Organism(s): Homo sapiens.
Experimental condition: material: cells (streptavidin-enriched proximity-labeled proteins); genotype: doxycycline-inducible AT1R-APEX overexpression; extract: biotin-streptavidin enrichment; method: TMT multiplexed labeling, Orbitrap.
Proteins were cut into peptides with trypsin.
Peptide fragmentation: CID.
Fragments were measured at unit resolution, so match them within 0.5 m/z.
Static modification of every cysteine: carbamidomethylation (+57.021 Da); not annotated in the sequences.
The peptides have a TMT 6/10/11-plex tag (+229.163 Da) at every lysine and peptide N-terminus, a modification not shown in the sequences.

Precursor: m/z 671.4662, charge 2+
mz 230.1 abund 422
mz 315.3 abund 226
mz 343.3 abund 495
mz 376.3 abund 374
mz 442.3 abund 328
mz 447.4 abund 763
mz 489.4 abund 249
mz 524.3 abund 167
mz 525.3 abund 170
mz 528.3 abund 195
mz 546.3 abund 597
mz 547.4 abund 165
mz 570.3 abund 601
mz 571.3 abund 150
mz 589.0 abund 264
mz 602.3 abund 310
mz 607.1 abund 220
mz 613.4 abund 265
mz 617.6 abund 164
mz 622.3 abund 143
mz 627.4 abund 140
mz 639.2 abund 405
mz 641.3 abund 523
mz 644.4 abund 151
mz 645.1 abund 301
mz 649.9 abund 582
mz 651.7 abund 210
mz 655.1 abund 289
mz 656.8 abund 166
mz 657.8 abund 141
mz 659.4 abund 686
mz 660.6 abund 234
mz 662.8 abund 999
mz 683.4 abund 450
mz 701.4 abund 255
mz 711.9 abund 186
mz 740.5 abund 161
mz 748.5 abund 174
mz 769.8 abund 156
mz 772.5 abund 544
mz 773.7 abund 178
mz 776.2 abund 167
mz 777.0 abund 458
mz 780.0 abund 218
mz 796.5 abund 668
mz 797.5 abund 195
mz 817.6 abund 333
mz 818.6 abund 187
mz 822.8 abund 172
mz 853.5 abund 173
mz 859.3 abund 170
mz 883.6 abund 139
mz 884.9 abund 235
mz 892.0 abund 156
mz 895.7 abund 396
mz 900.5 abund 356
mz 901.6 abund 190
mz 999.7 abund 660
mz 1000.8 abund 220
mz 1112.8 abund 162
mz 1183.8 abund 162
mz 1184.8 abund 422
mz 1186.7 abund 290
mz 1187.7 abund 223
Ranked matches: {"IVQLLVAK": "99%"}
Mods: only the fixed ones
Theoretical neutral mass: 1340.9161 Da
Error: +1.3 ppm
Explained intensity: 49%
Cleavages seen: 7 of 7
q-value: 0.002
From protein: Glucagon receptor (GCGR, P47871)
Location: 325-332
Organism: Homo sapiens
Residues the ladder does not order: none
Assignments: 315.3 a1, 343.3 b1, 376.3 y1, 442.3 b2, 447.4 y2, 528.3 y3-H2O, 546.3 y3, 547.4 y3 isotope, 570.3 b3, 571.3 b3 isotope, 659.4 y4, 660.6 y4 isotope, 662.8 prec-H2O++, 683.4 b4, 772.5 y5, 773.7 y5 isotope, 796.5 b5, 797.5 b5 isotope, 895.7 b6, 900.5 y6, 901.6 y6 isotope, 999.7 y7, 1000.8 y7 isotope